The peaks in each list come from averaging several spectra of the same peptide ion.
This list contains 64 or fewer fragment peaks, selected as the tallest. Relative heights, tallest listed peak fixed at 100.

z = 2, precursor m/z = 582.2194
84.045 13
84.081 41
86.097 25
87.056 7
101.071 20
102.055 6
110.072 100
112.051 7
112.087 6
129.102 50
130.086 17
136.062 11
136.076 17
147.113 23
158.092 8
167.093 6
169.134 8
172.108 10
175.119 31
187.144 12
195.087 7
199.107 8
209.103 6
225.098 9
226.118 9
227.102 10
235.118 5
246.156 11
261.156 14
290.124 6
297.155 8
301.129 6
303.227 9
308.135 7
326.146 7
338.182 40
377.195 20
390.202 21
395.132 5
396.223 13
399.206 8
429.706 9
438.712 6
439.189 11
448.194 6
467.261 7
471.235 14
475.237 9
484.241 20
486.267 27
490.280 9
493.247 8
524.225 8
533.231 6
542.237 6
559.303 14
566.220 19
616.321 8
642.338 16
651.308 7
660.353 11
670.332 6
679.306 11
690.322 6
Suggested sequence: TSH[+79.9663]TS[+79.9663]IMAR - 0.80 / TSH[+79.9663]T[+79.9663]SIMAR - 0.20
The fragments leave the site open.
Protein: Phosphoenolpyruvate-protein phosphotransferase (ptsI, P08839)
Location: 187-195
Matched peaks under the best match:
imm H 110.072
y1 175.119
imm L/I 86.097
y3 377.195
y5-H3PO4 559.303
y2 246.156
y6-H3PO4 660.353
y7-H3PO4++ 439.189
y4 490.280
y1-NH3 158.092
imm R-NH3 112.087
parent-H3PO4++ 533.231

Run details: The material is from Escherichia coli. Fragmentation used: HCD.